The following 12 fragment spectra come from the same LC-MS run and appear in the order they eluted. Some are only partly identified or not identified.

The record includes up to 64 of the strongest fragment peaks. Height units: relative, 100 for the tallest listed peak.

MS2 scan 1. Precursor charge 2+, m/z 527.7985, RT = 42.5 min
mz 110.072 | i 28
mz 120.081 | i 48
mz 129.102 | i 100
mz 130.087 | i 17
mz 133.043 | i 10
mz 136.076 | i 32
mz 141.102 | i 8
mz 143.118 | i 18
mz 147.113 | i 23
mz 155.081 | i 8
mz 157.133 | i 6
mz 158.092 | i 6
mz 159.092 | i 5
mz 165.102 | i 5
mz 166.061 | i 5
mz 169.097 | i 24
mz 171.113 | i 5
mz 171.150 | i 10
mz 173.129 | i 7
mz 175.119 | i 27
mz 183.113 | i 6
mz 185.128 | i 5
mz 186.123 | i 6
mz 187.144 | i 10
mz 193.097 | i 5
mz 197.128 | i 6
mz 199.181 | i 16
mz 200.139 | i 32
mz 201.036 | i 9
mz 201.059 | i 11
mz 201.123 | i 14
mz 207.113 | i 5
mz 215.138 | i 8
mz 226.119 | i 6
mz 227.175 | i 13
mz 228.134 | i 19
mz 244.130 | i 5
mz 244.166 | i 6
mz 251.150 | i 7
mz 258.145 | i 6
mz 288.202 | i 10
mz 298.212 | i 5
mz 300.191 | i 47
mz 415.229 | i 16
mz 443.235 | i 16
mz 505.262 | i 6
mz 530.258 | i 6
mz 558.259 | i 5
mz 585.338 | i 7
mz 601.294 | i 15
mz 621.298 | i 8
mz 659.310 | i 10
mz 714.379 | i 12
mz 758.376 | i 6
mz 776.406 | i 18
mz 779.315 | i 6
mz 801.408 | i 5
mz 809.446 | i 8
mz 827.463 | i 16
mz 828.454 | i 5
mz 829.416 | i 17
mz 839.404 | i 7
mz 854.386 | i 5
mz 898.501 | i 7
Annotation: 147.113 (y1 +K), 415.229 (y4 +GPN), 530.258 (y5 +D), 601.294 (y6 +A), 714.379 (y7 +I), 827.463 (y8 +L), 898.501 (y9 +A), 228.134 (b2 +(cam)-VA), 130.087 (y1-NH3), 244.130 (y2-NH3), 809.446 (y8-H2O), 129.102 (a1), 200.139 (a2), 298.212 (ALI internal)
Matches:
- (cam)-VALIADGPNK - strong, 85%

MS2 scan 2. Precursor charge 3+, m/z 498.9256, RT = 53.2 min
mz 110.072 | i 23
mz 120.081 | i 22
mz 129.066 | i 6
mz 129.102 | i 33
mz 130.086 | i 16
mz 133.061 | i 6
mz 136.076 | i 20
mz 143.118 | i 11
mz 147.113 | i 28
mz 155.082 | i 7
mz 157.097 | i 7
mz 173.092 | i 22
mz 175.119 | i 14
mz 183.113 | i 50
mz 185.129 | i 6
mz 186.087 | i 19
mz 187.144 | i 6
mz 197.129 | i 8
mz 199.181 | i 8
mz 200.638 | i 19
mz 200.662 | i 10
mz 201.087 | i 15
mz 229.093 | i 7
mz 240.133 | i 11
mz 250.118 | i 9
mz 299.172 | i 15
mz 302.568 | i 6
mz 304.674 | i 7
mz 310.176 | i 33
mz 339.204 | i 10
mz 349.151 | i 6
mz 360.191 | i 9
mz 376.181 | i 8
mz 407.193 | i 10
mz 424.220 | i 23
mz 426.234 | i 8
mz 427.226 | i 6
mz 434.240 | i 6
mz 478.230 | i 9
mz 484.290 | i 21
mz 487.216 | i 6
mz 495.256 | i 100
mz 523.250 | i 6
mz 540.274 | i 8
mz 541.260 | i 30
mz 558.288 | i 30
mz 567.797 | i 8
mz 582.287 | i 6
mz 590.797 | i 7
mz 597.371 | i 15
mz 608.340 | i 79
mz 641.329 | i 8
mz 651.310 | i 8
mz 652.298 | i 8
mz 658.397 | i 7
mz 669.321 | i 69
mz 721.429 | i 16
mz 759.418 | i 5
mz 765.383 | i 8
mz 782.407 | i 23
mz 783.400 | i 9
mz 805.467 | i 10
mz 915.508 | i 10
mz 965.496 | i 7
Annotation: 175.119 (y1 +R), 658.397 (y5), 805.467 (y6 +F), 965.496 (y7 +C(cam)), 540.274 (y8²⁺ +N), 590.797 (y9²⁺ +T), 201.087 (b2 +AE), 582.287 (y9-NH3²⁺), 173.092 (a2), 120.081 (Imm-F)
Matches:
- AELTNC(cam)FQNLKR via the M+1 peak - strong, 90%

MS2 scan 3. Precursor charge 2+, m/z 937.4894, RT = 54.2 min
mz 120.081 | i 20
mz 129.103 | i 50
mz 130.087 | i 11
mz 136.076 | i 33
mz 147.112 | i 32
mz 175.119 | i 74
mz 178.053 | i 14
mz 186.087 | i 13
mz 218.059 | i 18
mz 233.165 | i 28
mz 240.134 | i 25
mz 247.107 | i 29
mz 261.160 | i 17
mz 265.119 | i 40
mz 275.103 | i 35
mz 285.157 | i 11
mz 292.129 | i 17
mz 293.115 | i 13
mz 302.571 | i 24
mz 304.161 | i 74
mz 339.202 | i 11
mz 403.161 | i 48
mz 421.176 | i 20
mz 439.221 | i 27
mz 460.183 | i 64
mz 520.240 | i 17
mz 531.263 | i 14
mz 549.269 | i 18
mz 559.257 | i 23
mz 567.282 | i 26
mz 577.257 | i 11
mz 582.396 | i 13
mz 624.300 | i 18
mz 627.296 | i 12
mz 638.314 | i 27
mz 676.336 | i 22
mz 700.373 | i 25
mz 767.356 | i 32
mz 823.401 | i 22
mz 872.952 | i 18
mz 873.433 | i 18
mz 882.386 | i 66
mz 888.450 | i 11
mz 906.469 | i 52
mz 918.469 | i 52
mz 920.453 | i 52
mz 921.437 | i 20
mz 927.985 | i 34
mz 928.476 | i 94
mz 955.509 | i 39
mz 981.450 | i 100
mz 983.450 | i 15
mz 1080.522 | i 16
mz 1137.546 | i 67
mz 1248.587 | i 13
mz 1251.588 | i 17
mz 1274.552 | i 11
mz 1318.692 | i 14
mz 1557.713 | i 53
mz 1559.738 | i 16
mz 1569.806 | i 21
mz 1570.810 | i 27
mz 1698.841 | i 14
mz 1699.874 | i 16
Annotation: 175.119 (y1 +R), 304.161 (y2 +E), 520.240 (y4 +SE), 676.336 (y5 +R), 918.469 (y7 +LE), 823.401 (y13²⁺), 582.396 (b5), 955.509 (b8 +EED), 1569.806 (b13), 1698.841 (b14 +E), 1274.552 (y10-NH3), 339.202 (b3-NH3), 927.985 (prec-H2O²⁺), 928.476 (prec-NH3²⁺), 1570.810 (b13 isotope)
Matches:
- KVQLIEEDLERSEER via the M+1 peak - very strong, 99%

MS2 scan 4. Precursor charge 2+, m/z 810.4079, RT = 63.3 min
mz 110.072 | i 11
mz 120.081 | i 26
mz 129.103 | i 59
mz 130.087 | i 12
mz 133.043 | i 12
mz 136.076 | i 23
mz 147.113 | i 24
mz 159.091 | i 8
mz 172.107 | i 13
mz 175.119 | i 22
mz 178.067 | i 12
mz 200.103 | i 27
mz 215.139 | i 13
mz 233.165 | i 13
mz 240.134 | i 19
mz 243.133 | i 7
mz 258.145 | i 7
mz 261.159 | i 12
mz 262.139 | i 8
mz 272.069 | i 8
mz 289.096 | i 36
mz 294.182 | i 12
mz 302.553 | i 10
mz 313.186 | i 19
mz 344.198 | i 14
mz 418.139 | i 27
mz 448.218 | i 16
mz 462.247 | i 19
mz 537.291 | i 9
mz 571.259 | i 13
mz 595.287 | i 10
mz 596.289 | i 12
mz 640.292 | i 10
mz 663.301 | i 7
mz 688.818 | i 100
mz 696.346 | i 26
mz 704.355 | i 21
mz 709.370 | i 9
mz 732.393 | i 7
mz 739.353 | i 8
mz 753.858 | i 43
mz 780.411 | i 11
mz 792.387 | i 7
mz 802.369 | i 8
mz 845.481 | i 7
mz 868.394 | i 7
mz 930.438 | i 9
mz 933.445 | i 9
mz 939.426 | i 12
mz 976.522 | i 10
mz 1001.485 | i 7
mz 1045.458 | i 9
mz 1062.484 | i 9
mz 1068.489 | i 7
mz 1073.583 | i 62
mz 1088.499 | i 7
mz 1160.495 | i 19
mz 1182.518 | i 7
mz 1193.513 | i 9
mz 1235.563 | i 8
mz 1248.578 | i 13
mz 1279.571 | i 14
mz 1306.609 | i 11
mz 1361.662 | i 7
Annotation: 147.113 (y1 +K), 294.182 (y2 +F), 976.522 (y9), 1073.583 (y10 +P), 537.291 (y10²⁺), 289.096 (b2 +C(cam)Q), 418.139 (b3 +E), 571.259 (b10²⁺), 129.103 (y1-H2O), 130.087 (y1-NH3), 272.069 (b2-NH3), 133.043 (a1), 596.289 (PPAC(cam)VA internal), 120.081 (Imm-F)
Matches:
- C(cam)QEKPPAC(cam)VALAFK via the M+1 peak - very strong, 99%

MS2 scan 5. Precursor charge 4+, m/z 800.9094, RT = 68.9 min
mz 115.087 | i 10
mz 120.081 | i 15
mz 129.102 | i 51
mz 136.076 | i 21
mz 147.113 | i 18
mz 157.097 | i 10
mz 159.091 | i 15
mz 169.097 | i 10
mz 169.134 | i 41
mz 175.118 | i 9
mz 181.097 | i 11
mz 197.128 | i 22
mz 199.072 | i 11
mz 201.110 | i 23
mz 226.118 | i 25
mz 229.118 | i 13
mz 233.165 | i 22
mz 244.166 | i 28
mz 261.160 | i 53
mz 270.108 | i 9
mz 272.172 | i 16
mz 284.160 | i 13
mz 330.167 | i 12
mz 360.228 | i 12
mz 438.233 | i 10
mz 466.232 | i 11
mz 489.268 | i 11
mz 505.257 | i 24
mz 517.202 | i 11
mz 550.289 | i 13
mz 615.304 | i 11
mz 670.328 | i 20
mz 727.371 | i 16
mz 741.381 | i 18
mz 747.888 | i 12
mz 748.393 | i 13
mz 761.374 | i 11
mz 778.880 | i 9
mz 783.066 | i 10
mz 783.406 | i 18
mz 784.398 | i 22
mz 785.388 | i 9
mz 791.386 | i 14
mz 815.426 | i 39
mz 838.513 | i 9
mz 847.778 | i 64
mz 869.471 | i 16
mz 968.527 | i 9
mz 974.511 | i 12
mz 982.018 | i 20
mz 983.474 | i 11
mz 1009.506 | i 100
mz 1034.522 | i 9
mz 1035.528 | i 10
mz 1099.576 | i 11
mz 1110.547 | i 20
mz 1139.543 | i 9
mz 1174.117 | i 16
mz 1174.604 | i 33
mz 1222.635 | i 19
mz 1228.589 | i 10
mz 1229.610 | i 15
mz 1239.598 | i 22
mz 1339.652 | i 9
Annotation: 147.113 (y1 +K), 244.166 (y2 +P), 670.328 (y6), 741.381 (y7 +A), 869.471 (y8 +K), 968.527 (y9 +V), 982.018 (y18²⁺), 1174.117 (y22²⁺), 783.066 (y22³⁺), 1222.635 (y23²⁺ +P), 815.426 (y23³⁺), 847.778 (y24³⁺ +P), 1229.610 (b24²⁺), 129.102 (y1-H2O), 783.406 (y14-NH3²⁺), 199.072 (b2-H2O), 270.108 (b3-H2O), 466.232 (b5-H2O), 284.160 (PVS internal)
Matches:
- ESAPVSSPPPESAPSPVKEEEVVKAPAEEPK via the M+2 peak - strong, 90%

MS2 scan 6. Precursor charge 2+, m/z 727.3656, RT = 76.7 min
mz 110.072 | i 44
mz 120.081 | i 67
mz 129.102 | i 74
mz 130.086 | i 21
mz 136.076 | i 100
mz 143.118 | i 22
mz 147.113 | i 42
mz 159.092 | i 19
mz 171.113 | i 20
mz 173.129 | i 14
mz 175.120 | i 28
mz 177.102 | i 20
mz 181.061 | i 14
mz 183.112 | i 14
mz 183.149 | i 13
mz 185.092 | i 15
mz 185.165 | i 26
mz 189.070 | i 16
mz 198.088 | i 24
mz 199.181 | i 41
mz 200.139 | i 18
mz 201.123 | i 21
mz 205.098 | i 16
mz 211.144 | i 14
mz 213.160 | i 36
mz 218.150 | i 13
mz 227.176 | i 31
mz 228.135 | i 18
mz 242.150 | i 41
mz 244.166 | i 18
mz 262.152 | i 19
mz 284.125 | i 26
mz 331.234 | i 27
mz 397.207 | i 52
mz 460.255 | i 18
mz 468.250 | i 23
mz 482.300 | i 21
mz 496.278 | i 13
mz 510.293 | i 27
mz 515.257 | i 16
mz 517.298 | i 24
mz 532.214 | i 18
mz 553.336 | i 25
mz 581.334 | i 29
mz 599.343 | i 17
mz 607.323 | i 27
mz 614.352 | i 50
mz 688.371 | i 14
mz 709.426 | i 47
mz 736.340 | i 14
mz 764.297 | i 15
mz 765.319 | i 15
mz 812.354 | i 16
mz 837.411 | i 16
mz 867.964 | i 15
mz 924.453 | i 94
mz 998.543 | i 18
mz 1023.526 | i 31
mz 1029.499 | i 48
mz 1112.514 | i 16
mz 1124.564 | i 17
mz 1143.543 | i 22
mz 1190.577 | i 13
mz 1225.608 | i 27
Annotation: 147.113 (y1 +K), 218.150 (y2 +A), 765.319 (y7), 1112.514 (y10 +TFV), 171.113 (b2 +GL), 242.150 (b3 +A), 129.102 (y1-H2O), 130.086 (y1-NH3), 200.139 (y2-H2O), 201.123 (y2-NH3), 143.118 (a2), 120.081 (Imm-F)
Matches:
- GLAVTFVSEESDAK via the M+1 peak - moderate, 80%

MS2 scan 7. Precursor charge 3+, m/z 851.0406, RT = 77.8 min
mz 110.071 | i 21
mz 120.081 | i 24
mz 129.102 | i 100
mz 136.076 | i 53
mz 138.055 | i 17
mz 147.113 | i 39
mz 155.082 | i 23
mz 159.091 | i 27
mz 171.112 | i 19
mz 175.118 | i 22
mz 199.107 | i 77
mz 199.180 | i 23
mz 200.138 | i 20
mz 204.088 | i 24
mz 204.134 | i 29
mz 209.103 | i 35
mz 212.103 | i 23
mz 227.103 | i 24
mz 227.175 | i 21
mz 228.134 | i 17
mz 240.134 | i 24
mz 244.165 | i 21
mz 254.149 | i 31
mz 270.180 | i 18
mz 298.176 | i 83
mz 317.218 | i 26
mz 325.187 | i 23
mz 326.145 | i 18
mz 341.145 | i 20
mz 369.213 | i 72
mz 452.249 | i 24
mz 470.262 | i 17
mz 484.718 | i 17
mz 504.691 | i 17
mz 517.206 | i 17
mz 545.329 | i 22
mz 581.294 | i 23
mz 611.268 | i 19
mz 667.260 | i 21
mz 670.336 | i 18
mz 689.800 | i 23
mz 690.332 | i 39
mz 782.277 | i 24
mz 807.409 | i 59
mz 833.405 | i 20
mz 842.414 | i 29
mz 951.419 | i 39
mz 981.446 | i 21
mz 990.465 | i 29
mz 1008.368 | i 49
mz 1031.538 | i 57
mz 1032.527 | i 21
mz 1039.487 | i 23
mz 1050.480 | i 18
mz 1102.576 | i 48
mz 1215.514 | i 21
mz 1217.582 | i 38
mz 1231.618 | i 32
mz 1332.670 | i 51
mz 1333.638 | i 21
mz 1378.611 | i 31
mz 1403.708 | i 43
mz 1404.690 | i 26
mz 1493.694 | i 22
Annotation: 147.113 (y1 +K), 782.277 (y6), 1008.368 (y8 +PE), 504.691 (y8²⁺), 667.260 (y11²⁺ +PNN), 690.332 (b5), 990.465 (b7 +WN), 1217.582 (b9 +LN), 129.102 (y1-H2O), 136.076 (Imm-Y), 159.091 (Imm-W)
Matches:
- C(cam)RPLYWNLNPNNPEGC(cam)EEC(cam)K via the M+1 peak - moderate, 75%

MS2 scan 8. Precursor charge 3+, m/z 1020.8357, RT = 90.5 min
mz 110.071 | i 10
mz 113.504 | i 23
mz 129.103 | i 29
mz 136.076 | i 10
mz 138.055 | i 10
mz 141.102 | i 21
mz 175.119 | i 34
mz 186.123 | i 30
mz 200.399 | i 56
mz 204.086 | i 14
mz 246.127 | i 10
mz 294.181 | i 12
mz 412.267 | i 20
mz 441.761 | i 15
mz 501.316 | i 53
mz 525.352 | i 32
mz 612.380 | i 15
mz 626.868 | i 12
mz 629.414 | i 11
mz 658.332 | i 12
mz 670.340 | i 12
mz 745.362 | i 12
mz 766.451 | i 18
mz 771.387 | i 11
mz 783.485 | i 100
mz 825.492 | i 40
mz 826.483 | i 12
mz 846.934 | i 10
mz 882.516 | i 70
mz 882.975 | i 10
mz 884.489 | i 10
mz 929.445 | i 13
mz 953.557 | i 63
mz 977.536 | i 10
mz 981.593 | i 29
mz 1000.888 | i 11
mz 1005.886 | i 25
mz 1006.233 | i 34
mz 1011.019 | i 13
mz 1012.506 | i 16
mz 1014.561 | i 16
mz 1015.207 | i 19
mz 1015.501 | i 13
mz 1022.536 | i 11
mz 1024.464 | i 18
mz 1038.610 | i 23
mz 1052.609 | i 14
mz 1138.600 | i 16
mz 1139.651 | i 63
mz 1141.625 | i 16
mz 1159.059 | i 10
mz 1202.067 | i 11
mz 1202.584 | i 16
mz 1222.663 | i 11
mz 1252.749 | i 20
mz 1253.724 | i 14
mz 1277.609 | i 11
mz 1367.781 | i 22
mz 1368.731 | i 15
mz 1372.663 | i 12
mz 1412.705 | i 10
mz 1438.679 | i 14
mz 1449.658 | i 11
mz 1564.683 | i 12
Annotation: 294.181 (y2 +FK), 670.340 (y6), 771.387 (y7 +T), 884.489 (y8 +L), 1277.609 (y11 +EYT), 1449.658 (y13 +GD), 1564.683 (y14 +D), 1202.067 (y22²⁺), 1372.663 (y26²⁺), 186.123 (b1 +(cam)-K), 658.332 (b6), 745.362 (b7 +S), 1012.506 (b10 +PVA), 129.103 (y1-H2O), 136.076 (Imm-Y)
Matches:
- (cam)-KMGNAVSPVAELNKDGDEYTLTSTSTFK - very weak, 25%
- K(cam)MGNAVSPVAELNKDGDEYTLTSTSTFK - very weak, 5%
- KM(cam)GNAVSPVAELNKDGDEYTLTSTSTFK - very weak, 5%

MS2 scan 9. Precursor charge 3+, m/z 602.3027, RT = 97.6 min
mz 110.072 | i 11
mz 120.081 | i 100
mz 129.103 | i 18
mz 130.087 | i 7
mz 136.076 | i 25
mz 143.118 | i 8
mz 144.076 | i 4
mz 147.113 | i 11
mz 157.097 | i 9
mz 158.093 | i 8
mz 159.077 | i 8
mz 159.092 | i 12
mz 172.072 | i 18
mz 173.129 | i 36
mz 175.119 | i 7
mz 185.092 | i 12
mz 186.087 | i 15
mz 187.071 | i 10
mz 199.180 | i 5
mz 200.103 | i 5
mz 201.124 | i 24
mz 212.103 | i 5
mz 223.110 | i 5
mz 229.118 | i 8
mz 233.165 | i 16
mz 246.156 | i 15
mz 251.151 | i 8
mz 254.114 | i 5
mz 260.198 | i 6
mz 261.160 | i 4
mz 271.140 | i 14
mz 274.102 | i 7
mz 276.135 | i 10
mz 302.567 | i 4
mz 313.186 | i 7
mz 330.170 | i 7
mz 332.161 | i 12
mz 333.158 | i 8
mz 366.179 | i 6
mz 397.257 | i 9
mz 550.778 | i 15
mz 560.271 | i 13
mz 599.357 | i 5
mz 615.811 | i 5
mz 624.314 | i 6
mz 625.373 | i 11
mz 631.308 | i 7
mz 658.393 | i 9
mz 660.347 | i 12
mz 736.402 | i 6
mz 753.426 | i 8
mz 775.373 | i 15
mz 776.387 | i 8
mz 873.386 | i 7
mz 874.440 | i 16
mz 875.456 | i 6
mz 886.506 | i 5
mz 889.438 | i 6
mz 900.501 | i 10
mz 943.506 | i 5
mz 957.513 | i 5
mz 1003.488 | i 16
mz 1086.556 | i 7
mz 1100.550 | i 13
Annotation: 147.113 (y1 +K), 260.198 (y2 +I), 397.257 (y3 +H), 625.373 (y5 +LD), 313.186 (y5²⁺), 753.426 (y6 +Q), 900.501 (y7 +F), 1086.556 (y9 +GE), 186.087 (b2 +(cam)-AG), 333.158 (b3 +F), 129.103 (y1-H2O), 130.087 (y1-NH3), 736.402 (y6-NH3), 158.093 (a2), 274.102 (DAS internal), 366.179 (LDH internal), 110.072 (Imm-H), 120.081 (Imm-F)
Matches:
- (cam)-AGFIDASGEFQLDHIK - weak, 55%
- AGFIDASGE(cam)FQLDHIK - very weak, 10%

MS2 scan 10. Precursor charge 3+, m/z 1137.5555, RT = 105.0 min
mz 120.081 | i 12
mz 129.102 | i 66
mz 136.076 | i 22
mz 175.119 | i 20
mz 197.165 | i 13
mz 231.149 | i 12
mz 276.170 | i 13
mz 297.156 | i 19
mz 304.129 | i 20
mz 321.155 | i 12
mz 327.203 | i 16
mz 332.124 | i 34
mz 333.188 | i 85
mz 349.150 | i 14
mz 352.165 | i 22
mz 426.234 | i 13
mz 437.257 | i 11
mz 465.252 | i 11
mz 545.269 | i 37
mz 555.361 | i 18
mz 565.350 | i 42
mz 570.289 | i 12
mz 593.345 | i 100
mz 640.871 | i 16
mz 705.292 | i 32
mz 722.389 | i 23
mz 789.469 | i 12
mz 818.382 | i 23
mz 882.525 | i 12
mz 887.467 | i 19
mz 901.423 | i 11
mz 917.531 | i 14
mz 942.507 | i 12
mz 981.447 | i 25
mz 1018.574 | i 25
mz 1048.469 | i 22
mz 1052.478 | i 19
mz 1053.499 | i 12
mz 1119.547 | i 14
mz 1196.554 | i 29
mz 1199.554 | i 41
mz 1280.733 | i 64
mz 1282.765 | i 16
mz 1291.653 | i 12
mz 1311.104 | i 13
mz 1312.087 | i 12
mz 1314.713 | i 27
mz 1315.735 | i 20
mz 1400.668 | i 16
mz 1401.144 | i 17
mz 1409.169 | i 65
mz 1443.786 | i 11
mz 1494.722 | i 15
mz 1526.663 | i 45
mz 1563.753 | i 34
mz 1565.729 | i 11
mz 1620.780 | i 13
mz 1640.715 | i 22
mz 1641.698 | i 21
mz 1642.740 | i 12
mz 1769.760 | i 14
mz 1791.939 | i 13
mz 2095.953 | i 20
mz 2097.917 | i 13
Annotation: 175.119 (y1 +R), 333.188 (y3 +GT), 545.269 (y5 +PD), 705.292 (y6 +C(cam)), 818.382 (y7 +L), 981.447 (y8 +Y), 1052.478 (y9 +A), 1199.554 (y10 +F), 1526.663 (y13 +PDD), 1640.715 (y14 +N), 1769.760 (y15 +E), 2095.953 (y18 +PTK), 1048.469 (y18²⁺), 1196.554 (y21²⁺ +PAQ), 1311.104 (y24²⁺ +GAT), 1409.169 (y26²⁺ +PV), 276.170 (b2 +KF), 593.345 (b5 +FGL), 789.469 (b7 +PV), 917.531 (b9 +GA), 1018.574 (b10 +T), 1314.713 (b13 +PAQ), 942.507 (b18²⁺), 1400.668 (y26-NH3²⁺), 565.350 (a5), 297.156 (PAQ internal), 327.203 (PTK internal), 352.165 (FFG internal), 426.234 (PVGAT internal), 465.252 (FFGL internal), 570.289 (PTKEN internal), 120.081 (Imm-F), 136.076 (Imm-Y)
Matches:
- KFFGLPVGATPAQPTKENPDDFAYLC(cam)PDGTR via the M+1 peak - very strong, 99%

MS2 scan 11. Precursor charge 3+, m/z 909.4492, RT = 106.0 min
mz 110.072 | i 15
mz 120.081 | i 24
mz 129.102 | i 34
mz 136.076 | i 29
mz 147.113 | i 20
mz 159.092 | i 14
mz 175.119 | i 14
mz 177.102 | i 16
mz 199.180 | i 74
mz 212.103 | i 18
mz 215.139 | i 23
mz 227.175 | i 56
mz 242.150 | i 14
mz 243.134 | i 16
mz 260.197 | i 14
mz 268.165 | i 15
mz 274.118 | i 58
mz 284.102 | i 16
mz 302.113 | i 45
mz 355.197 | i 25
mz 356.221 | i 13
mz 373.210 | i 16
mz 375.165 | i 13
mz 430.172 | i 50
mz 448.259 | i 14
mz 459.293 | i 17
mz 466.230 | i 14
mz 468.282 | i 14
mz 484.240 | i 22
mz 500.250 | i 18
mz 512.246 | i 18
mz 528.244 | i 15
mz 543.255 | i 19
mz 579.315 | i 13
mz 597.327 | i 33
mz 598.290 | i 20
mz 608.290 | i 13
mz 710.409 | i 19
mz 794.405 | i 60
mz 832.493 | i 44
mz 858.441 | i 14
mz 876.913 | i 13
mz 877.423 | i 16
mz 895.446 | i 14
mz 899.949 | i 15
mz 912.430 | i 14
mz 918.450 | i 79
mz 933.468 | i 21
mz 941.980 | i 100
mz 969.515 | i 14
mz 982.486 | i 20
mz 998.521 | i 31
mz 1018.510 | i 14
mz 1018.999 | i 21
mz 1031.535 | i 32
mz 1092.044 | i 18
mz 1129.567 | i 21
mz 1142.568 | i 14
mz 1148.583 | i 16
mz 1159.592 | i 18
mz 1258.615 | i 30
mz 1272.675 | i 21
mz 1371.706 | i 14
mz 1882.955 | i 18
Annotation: 147.113 (y1 +K), 598.290 (y5), 794.405 (y7 +PV), 895.446 (y8 +T), 982.486 (y9 +S), 876.913 (y15²⁺), 912.430 (y16²⁺ +A), 1018.510 (y18²⁺ +VL), 1092.044 (y19²⁺ +F), 1148.583 (y20²⁺ +L), 302.113 (b2 +DW), 430.172 (b3 +Q), 543.255 (b4 +L), 129.102 (y1-H2O), 284.102 (b2-H2O), 274.118 (a2), 110.072 (Imm-H), 120.081 (Imm-F), 136.076 (Imm-Y), 159.092 (Imm-W), 877.423 (y15²⁺ isotope)
Matches:
- DWQLFVLAHNKDEFSTPVSNSYK via the M+1 peak - very strong, 98%

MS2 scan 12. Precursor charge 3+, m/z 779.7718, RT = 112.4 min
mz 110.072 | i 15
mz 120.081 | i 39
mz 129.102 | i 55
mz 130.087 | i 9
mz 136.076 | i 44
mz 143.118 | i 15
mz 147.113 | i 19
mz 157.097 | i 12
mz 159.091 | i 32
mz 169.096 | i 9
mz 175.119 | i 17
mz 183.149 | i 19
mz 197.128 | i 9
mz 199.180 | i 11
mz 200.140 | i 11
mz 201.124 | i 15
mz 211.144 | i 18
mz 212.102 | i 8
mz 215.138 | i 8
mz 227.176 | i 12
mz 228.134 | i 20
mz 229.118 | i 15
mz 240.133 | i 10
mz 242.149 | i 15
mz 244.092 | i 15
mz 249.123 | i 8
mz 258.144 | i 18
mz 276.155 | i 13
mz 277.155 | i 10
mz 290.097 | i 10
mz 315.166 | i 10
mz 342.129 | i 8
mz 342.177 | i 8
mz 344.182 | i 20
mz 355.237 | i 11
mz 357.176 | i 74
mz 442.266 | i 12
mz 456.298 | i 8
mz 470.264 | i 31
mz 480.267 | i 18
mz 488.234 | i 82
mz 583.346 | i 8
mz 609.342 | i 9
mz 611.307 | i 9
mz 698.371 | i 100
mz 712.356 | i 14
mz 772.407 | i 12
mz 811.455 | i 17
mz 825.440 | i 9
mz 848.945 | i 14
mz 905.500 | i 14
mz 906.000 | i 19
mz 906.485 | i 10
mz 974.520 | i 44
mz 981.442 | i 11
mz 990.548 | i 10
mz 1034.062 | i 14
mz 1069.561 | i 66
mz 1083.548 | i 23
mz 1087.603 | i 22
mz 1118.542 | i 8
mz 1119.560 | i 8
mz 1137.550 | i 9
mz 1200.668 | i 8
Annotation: 175.119 (y1 +R), 480.267 (y4 +PAH), 611.307 (y5 +M), 712.356 (y6 +T), 825.440 (y7 +L), 1069.561 (y9 +PF), 848.945 (y15²⁺), 905.500 (y16²⁺ +L), 990.548 (y18²⁺ +GL), 1034.062 (y19²⁺ +S), 157.097 (b2 +VG), 129.102 (a2), 240.133 (GLS-H2O internal), 258.144 (GLS internal), 315.166 (LNS internal), 110.072 (Imm-H), 120.081 (Imm-F), 906.000 (y16²⁺ isotope)
Matches:
- VGLSGLLNSLNAKPFLTMPAHR via the M+1 peak - very strong, 99%

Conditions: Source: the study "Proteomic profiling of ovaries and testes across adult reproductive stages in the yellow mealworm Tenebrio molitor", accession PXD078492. Sample source (organism): Tenebrio molitor. Digestion: trypsin. Setup: Q Exactive HF, HCD.